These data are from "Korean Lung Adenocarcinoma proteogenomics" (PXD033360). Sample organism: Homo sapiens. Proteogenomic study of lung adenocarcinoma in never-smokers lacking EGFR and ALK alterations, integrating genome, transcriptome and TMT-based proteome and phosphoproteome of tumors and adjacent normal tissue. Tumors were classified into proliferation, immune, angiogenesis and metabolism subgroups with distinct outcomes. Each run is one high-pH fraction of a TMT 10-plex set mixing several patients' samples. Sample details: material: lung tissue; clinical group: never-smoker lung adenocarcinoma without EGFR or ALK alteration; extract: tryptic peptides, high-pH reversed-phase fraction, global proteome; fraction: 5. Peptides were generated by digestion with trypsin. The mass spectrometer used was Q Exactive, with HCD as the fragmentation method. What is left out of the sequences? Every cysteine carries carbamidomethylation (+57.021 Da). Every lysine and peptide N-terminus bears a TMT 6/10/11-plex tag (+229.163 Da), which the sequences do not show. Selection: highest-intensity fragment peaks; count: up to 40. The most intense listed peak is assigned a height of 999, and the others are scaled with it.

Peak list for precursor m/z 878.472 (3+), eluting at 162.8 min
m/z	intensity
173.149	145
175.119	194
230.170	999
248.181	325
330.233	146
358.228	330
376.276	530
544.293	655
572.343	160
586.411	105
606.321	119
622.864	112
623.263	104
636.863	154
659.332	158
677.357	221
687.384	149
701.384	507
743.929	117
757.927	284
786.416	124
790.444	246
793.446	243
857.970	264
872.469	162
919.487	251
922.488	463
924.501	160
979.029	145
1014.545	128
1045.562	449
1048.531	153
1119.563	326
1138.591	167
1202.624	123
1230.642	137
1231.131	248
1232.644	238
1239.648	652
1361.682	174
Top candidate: QADLEKEELAEELASSLSGR - 0.99
Mods: only the fixed ones; Calculated mass: 2632.3961 Da; Explained intensity: 72%; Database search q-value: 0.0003; Species: Homo sapiens; Stretches of unproven order: A2-D3, L4-E5, S15-G19
Interpreted peaks: 175.119: y(1), 230.170: tag ion, 330.233: a(1), 358.228: b(1), 544.293: b(3), 572.343: b(6)(2+), 606.321: y(6), 636.863: b(7)(2+), 677.357: y(7), 701.384: b(8)(2+), 757.927: b(9)(2+), 786.416: b(5), 790.444: y(8), 793.446: b(10)(2+), 857.970: b(11)(2+), 872.469: precursor-H2O(3+), 919.487: y(9), 922.488: b(12)(2+), 924.501: y(15)(2+), 979.029: b(13)(2+), 1014.545: b(14)(2+), 1045.562: y(17)(2+), 1048.531: y(10), 1119.563: y(11), 1138.591: y(19)(2+), 1232.644: y(12), 1361.682: y(13)